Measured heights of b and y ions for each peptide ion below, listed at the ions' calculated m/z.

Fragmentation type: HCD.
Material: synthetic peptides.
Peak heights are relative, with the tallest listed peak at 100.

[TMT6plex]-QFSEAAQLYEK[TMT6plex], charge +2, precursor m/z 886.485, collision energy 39
(358.229, 100) b1
(376.276, 80) y1
(505.318, 63) y2
(592.329, 24) b3
(668.382, 50) y3
(721.372, 63) b4
(781.466, 24) y4
(792.409, 54) b5
(863.446, 46) b6
(909.524, 13) y5
(980.561, 16) y6
(991.505, 50) b7
(1051.599, 13) y7
(1104.589, 17) b8
(1180.641, 3) y8
(1267.673, 9) y9
(1414.742, 7) y10

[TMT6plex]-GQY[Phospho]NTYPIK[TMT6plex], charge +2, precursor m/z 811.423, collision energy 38
(287.192, 15) b1
(376.276, 64) y1
(415.250, 18) b2
(489.360, 6) y2
(586.413, 100) y3
(658.280, 8) b3
(749.476, 17) y4
(772.323, 15) b4
(850.524, 7) y5
(873.371, 15) b5
(1036.434, 21) b6
(1133.487, 1) b7
(1246.571, 5) b8

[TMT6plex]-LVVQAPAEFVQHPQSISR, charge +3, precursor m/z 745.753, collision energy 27
(175.119, 7) y1
(262.151, 5) y2
(343.254, 7) b1
(344.193, 5) y6++
(412.722, 22) y7++
(442.323, 10) b2
(462.267, 6) y4
(476.752, 7) y8++
(526.286, 7) y9++
(541.391, 8) b3
(590.326, 3) y5
(599.820, 20) y10++
(664.341, 6) y11++
(669.450, 24) b4
(687.378, 100) y6
(740.487, 50) b5
(748.386, 25) y13++
(774.940, 31) b12++
(783.905, 6) y14++
(824.437, 37) y7
(847.934, 3) y15++
(887.496, 6) b14++
(897.468, 2) y16++
(908.577, 5) b7
(947.003, 3) y17++
(952.496, 25) y8
(1031.070, 3) b17++
(1037.619, 21) b8
(1051.564, 10) y9
(1184.688, 10) b9
(1198.633, 6) y10
(1283.756, 6) b10
(1411.815, 7) b11
(1495.765, 2) y13

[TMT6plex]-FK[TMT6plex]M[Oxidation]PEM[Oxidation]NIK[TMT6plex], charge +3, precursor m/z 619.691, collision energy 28
(367.752, 29) b2++
(376.276, 74) y1
(377.239, 16) b1
(441.270, 58) b3++
(488.770, 31) y6++
(489.360, 21) y2
(489.796, 4) b4++
(554.317, 100) b5++
(603.403, 31) y3
(627.835, 21) b6++
(684.856, 18) b7++
(740.917, 20) y8++
(741.398, 23) b8++
(750.438, 32) y4
(881.532, 7) b3
(976.534, 17) y6

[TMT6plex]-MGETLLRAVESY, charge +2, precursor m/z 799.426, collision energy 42
(182.081, 19) y1
(269.113, 13) y2
(361.211, 21) b1
(418.232, 11) b2
(515.799, 19) b7++
(547.275, 35) b3
(551.318, 8) b8++
(600.852, 5) b9++
(648.322, 74) b4
(665.374, 11) b10++
(708.890, 6) b11++
(724.362, 9) y6
(761.406, 100) b5
(837.446, 9) y7
(874.491, 34) b6
(950.531, 10) y8
(1051.578, 19) y9
(1180.621, 3) y10
(1237.642, 26) y11

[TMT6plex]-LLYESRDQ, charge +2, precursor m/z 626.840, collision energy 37
(147.076, 19) y1
(253.122, 3) y4++
(262.103, 25) y2
(343.254, 95) b1
(418.204, 5) y3
(456.338, 76) b2
(496.292, 80) b6++
(505.237, 81) y4
(553.806, 100) b7++
(619.402, 67) b3
(634.279, 17) y5
(748.444, 99) b4
(797.342, 38) y6
(835.476, 40) b5
(910.427, 69) y7

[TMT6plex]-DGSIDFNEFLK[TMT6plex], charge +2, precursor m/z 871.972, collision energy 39
(345.197, 39) b1
(376.276, 71) y1
(402.219, 15) b2
(489.251, 44) b3
(489.360, 32) y2
(602.335, 19) b4
(636.428, 32) y3
(717.362, 100) b5
(765.471, 15) y4
(864.430, 20) b6
(879.514, 15) y5
(978.473, 21) b7
(1026.582, 31) y6
(1107.516, 28) b8
(1141.609, 14) y7
(1254.584, 17) b9
(1367.668, 7) b10
(1398.747, 8) y10

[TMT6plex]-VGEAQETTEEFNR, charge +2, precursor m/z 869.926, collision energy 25
(175.119, 44) y1
(289.162, 8) y2
(329.239, 100) b1
(386.260, 15) b2
(436.230, 51) y3
(515.303, 82) b3
(565.273, 56) y4
(586.340, 31) b4
(694.315, 9) y5
(714.398, 29) b5
(795.363, 12) y6
(843.441, 56) b6
(896.411, 47) y7
(944.489, 24) b7
(1025.453, 17) y8
(1045.536, 14) b8
(1153.512, 21) y9
(1174.579, 45) b9
(1224.549, 47) y10
(1303.621, 49) b10
(1353.592, 7) y11
(1410.613, 76) y12
(1450.690, 11) b11
(1564.733, 18) b12

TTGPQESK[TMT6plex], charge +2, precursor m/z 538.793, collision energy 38
(203.103, 3) b2
(376.276, 40) y1
(409.234, 45) y5++
(437.745, 8) y6++
(463.308, 100) y2
(592.350, 87) y3
(720.409, 30) y4
(817.462, 10) y5
(874.483, 17) y6

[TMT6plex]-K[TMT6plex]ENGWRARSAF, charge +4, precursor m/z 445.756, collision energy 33
(166.086, 100) y1
(237.123, 8) y2
(294.218, 17) b1++
(358.739, 51) b2++
(410.577, 23) b6+++
(415.760, 32) b3++
(434.256, 17) b7+++
(444.271, 92) b4++
(475.751, 28) y8++
(480.257, 8) y4
(532.773, 34) y9++
(537.311, 26) b5++
(538.979, 8) b10+++
(551.294, 55) y5
(597.294, 11) y10++

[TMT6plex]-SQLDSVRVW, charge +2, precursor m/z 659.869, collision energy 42
(205.097, 27) y1
(304.166, 14) y2
(317.202, 33) b1
(445.261, 65) b2
(508.290, 44) b7++
(557.825, 3) b8++
(558.345, 28) b3
(559.335, 11) y4
(646.367, 83) y5
(673.372, 100) b4
(760.404, 57) b5
(761.394, 22) y6
(859.472, 17) b6
(874.478, 8) y7
(1002.537, 6) y8

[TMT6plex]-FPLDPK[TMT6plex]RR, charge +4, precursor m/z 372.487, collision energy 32
(175.119, 6) y1
(262.515, 100) y4+++
(370.903, 2) y7+++
(377.239, 21) b1
(393.269, 5) y4++
(474.291, 1) b2
(555.851, 2) y7++
(587.375, 3) b3
(702.402, 21) b4

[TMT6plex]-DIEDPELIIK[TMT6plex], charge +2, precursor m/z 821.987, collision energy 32
(345.197, 16) b1
(376.276, 26) y1
(458.281, 9) b2
(489.360, 19) y2
(587.324, 14) b3
(602.444, 10) y3
(702.351, 100) b4
(715.528, 8) y4
(844.570, 2) y5
(928.446, 10) b6
(941.623, 73) y6
(1041.530, 10) b7
(1056.650, 7) y7
(1154.614, 11) b8
(1185.693, 6) y8
(1267.698, 6) b9
(1298.777, 4) y9

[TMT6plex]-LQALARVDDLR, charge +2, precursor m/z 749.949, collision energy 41
(175.119, 34) y1
(288.203, 100) y2
(343.254, 19) b1
(403.230, 14) y3
(441.790, 3) b6++
(471.313, 14) b2
(542.350, 16) b3
(548.837, 6) b8++
(606.351, 13) b9++
(655.434, 16) b4
(662.893, 3) b10++
(726.471, 9) b5
(882.572, 3) b6
(1096.668, 14) b8
(1211.695, 26) b9
(1324.779, 6) b10